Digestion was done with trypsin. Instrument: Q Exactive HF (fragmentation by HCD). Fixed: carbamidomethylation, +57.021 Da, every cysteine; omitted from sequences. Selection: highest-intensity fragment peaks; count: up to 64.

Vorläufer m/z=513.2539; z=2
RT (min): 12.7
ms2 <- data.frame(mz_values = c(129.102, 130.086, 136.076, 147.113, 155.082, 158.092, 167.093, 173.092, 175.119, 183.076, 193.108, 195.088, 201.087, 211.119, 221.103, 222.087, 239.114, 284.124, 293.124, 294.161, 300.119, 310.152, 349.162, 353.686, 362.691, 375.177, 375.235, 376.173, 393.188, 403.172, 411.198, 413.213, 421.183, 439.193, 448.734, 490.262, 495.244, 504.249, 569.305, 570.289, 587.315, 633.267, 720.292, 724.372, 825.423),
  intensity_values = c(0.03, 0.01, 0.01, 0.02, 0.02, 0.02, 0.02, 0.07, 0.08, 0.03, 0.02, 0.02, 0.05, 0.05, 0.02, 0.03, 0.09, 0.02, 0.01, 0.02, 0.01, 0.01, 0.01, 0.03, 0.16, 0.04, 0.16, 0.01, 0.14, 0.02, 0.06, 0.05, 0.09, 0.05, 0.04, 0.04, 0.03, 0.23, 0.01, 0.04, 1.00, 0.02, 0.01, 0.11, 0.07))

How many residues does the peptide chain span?
The peptide is 9 residues long.

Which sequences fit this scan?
{"EATHPDSLR": 0.99}

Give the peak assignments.
* 587.315 = y5
* 504.249 = p-H2O(2+)
* 362.691 = y6(2+)
* 375.235 = y3
* 724.372 = y6
* 421.183 = b4-H2O
* 239.114 = TH internal
* 175.119 = y1
* 825.423 = y7
* 173.092 = a2
* 411.198 = a4
* 211.119 = TH-CO internal
* 413.213 = y7(2+)
* 439.193 = b4
* 201.087 = b2
* 448.734 = y8(2+)
* 490.262 = y4
* 570.289 = y5-NH3
* 353.686 = y6-H2O(2+)
* 183.076 = b2-H2O
* 294.161 = y5(2+)
* 221.103 = TH-H2O internal
* 158.092 = y1-NH3
* 284.124 = b3-H2O
* 633.267 = b6-H2O
* 569.305 = y5-H2O
* 310.152 = ATH internal
* 720.292 = b7-H2O
* 300.119 = PDS internal

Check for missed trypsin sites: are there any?
Missed cleavages: none.

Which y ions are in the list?
y1, y3, y4, y5, y6, y7 and y8.